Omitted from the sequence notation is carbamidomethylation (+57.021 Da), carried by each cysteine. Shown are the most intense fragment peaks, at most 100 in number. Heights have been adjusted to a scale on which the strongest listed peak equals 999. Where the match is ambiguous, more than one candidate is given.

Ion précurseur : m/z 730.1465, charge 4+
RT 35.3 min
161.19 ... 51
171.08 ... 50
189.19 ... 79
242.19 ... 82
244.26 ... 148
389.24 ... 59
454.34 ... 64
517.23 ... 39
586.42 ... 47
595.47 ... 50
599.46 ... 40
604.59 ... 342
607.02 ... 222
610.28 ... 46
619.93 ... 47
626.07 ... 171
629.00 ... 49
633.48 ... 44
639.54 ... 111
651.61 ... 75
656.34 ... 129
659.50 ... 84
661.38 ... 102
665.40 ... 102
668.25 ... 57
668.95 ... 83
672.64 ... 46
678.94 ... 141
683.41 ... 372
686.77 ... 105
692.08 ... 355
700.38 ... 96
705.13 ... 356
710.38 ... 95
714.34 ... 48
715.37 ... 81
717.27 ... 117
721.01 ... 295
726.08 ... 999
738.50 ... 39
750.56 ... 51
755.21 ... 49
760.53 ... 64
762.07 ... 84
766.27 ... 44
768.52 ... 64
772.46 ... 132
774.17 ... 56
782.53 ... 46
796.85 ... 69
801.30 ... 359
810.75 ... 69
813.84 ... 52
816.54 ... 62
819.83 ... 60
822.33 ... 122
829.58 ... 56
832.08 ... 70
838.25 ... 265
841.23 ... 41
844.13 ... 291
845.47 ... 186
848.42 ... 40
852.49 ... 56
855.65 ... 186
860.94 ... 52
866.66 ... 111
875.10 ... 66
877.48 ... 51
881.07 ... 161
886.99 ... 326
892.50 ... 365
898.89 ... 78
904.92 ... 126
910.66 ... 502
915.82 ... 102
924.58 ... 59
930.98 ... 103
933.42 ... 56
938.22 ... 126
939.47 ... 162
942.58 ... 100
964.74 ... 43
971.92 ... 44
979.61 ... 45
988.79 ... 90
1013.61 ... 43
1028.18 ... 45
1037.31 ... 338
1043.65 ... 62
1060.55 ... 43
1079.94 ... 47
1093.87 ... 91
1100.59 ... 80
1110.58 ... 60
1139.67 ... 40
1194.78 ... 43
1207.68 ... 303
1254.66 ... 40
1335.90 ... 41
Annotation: 161.19 = a(2); 171.08 = b(2)-H2O; 189.19 = b(2); 242.19 = b(3)-H2O; 244.26 = y(2); 389.24 = b(4); 454.34 = y(4); 517.23 = b(5); 586.42 = b(6)-H2O; 604.59 = y(12)²⁺ or b(6); 607.02 = y(17)³⁺; 626.07 = y(18)³⁺; 639.54 = y(6); 692.08 = y(20)³⁺; 714.34 = b(7)-H2O; 715.37 = b(7)-NH3; 726.08 = prec-H2O⁴⁺; 750.56 = y(7)-H2O; 768.52 = y(7); 772.46 = y(22)³⁺; 801.30 = y(23)³⁺; 822.33 = b(24)³⁺; 844.13 = y(24)³⁺; 845.47 = b(8); 855.65 = y(8); 886.99 = y(25)³⁺; 892.50 = b(26)³⁺; 904.92 = b(17)²⁺ or y(26)-H2O³⁺; 910.66 = y(26)³⁺; 938.22 = y(18)²⁺; 942.58 = y(9) or b(9); 988.79 = y(19)²⁺ or b(19)²⁺; 1013.61 = y(10); 1037.31 = y(20)²⁺; 1043.65 = b(10); 1093.87 = y(21)²⁺; 1100.59 = b(11); 1110.58 = y(11); 1207.68 = y(12); 1335.90 = y(13)
Matches:
1. TSAEQSKLPTGPQEKKPPASSEGKPLPK (confidence 99%)
Molecular formula: C127H213N35O43; Precursor mass error: +0.4 ppm; Explained intensity: 58%; Cleavages seen: 18 of 27; Source protein: Protein bassoon isoform X1 (BSN, A0ABM5FKL8); Organism: Pogona vitticeps; Neutral mass: 2916.557 Da

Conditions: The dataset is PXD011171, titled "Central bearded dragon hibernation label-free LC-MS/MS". organism=Pogona vitticeps. Digest: trypsin. Acquired on Orbitrap Fusion Lumos. Fragment tolerance: 0.5 m/z.